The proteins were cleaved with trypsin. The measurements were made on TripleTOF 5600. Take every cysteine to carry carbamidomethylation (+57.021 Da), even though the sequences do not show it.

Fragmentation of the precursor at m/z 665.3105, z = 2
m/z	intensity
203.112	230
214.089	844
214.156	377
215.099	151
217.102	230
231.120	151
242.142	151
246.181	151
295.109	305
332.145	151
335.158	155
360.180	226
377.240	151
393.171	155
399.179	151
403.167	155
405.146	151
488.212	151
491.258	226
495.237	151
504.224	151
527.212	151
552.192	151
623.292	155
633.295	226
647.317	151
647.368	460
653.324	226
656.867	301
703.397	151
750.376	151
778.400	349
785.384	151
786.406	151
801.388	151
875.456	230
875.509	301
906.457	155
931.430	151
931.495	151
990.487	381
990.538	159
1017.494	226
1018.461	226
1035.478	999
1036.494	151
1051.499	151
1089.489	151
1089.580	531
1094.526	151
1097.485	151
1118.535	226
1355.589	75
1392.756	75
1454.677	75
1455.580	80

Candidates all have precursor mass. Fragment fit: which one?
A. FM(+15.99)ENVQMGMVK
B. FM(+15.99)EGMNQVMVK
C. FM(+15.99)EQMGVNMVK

Best fit: C

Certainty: 90%
Annotated peaks: 246.181 = y2, 295.109 = b2, 488.212 = b4-CH4SO, 491.258 = y4, 778.400 = y7, 906.457 = y8, 1017.494 = y9-H2O, 1018.461 = y9-NH3, 1035.478 = y9, 1118.535 = y10-CH4SO